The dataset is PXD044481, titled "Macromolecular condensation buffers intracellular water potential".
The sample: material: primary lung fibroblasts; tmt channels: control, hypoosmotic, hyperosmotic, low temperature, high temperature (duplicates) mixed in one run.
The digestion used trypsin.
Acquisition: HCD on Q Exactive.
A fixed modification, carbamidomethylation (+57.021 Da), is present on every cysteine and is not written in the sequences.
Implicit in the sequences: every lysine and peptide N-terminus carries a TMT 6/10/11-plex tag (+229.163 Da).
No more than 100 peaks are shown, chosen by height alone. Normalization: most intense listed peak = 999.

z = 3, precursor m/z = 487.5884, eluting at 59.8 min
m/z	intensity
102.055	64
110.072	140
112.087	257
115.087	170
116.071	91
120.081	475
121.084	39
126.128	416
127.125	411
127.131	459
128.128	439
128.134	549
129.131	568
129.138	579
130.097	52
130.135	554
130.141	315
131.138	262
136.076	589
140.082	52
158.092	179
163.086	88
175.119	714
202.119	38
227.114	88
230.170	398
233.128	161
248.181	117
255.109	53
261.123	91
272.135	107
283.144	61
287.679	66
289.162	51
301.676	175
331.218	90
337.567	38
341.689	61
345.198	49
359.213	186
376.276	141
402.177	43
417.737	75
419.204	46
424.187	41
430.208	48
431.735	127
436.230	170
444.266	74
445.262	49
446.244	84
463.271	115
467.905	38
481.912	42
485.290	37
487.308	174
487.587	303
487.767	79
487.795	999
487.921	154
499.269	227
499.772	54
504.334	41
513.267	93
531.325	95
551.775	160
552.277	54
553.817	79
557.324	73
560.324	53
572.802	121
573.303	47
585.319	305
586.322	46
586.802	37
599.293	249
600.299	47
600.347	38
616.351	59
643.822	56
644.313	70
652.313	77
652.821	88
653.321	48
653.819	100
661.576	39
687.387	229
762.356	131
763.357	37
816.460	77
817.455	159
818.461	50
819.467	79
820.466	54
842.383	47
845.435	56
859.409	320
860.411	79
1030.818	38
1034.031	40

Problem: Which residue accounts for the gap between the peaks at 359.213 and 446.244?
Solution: Observed difference: 87.031. Matching residue: serine (S). Residue mass: 87.032.

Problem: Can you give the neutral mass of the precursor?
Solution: The value is 1459.743 Da, the product of (m/z − 1.00728) and 3.

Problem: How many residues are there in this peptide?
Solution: 9 residues long.

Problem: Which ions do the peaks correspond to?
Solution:
175.119: y1
289.162: y2
436.230: y3
599.293: y4
762.356: y5
859.409: y6
430.208: y6++
551.775: y8++
359.213: b1
446.244: b2
301.676: b3++
431.735: b5++
513.267: b6++
586.802: b7++
643.822: b8++
158.092: y1-NH3
272.135: y2-NH3
419.204: y3-NH3
842.383: y6-NH3
585.319: b3-NH3
341.689: b4-NH3++
845.435: b5-NH3
331.218: a1
481.912: precursor-NH3+++
487.587: precursor+++
233.128: internal PY-CO
261.123: internal PY
424.187: internal PYY
102.055: imm(E)
112.087: imm(R-NH3)
120.081: imm(F)
136.076: imm(Y)
230.170: cleaved tag
126.128: reporter ion
127.125: reporter ion
127.131: reporter ion
128.128: reporter ion
128.134: reporter ion
129.131: reporter ion
129.138: reporter ion
130.135: reporter ion
130.141: reporter ion
131.138: reporter ion
121.084: imm(F) M+1
487.921: precursor+++ M+1
552.277: y8++ M+1
586.322: b3-NH3 M+1
600.299: y4 M+1
763.357: y5 M+1
860.411: y6 M+1

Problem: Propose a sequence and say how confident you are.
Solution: ESRPYYFNR
Confidence in the match: 99%

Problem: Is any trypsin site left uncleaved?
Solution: Missed cleavages: none.

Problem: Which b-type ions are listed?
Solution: b1, b2, b3, b5, b6, b7 and b8.

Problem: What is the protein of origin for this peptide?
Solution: mRNA (2'-O-methyladenosine-N(6)-)-methyltransferase (Pcif1, P59114), residues 57 to 65.

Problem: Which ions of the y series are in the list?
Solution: y1, y2, y3, y4, y5, y6 and y8.